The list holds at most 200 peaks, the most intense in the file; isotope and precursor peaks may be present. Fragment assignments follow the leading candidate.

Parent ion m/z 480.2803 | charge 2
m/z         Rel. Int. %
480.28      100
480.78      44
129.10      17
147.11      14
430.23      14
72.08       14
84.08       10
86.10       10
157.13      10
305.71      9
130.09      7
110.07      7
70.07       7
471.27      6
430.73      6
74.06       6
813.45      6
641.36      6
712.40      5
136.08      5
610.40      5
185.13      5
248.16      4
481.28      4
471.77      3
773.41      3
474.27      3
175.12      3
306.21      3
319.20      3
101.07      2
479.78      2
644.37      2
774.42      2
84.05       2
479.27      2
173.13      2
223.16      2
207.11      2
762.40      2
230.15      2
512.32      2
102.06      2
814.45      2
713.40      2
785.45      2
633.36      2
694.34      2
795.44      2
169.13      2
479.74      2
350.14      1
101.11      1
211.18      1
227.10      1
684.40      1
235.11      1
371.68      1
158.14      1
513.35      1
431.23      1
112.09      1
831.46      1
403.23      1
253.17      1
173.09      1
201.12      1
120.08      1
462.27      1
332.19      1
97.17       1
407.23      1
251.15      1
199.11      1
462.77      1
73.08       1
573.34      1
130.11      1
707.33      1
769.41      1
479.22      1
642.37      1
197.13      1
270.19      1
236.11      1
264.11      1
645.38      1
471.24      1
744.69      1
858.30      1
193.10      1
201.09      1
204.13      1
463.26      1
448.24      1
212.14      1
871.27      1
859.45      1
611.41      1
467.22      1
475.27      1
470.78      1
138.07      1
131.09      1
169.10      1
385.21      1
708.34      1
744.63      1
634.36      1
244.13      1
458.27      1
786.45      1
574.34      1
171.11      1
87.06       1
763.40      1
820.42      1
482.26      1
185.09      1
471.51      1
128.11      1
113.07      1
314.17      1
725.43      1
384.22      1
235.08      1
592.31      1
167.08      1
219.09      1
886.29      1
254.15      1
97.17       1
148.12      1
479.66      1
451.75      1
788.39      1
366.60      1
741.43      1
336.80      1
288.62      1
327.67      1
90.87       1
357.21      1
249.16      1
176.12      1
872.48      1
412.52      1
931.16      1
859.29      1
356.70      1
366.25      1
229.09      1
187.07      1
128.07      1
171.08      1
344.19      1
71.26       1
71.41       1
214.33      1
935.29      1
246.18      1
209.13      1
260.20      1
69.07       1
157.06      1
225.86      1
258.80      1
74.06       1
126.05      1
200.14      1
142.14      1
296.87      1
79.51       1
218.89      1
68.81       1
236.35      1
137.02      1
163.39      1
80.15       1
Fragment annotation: 480.28 = precursor 2+ | 480.78 = precursor 2+ M+1 | 129.10 = y1-H2O | 147.11 = y1 | 430.23 = y4-H2O | 84.08 = Imm-K-NH3 | 86.10 = Imm-L/I | 130.09 = y1-NH3 | 471.27 = precursor-H2O 2+ | 74.06 = Imm-T | 813.45 = b7 | 641.36 = b5 | 712.40 = b6 | 248.16 = y2 | 481.28 = precursor 2+ M+2 | 471.77 = precursor-H2O 2+ M+1 | 319.20 = y3 | 84.05 = Imm-E-H2O | 230.15 = y2-H2O | 512.32 = b4 | 102.06 = Imm-E | 814.45 = b7 M+1 | 713.40 = b6 M+1 | 785.45 = a7 | 795.44 = b7-H2O | 101.11 = Imm-K | 684.40 = a6 | 431.23 = y4-H2O M+1 | 112.09 = Imm-R-NH3 | 253.17 = b2-NH3 | 407.23 = b7 2+ | 130.11 = y1-H2O M+1 | 642.37 = b5 M+1 | 270.19 = b2 | 448.24 = y4 | 131.09 = y1-NH3 M+1 | 786.45 = a7 M+1 | 148.12 = y1 M+1 | 249.16 = y2 M+1 | 356.70 = b6 2+ | 366.25 = b3-NH3
Top candidate: LRLEEATK
Confidence: near certain
Molecular formula: C41H74N12O14
Calculated monoisotopic mass: 958.5447 Da
Error: +1.4 ppm
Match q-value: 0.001
Species: Drosophila melanogaster
Observed mass: 958.546 Da

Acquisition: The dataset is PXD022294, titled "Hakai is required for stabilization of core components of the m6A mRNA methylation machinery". Species sampled: Drosophila melanogaster. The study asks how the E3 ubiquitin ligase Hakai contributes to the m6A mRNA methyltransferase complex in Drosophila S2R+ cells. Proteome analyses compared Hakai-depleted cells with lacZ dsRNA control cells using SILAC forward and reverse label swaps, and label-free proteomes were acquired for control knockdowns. The sample: strain: S2R+; material: cells; genotype: control knockdown (lacZ dsRNA). Proteins were subjected to digestion with trypsin. The spectra come from Q Exactive Plus, and fragmentation was by HCD.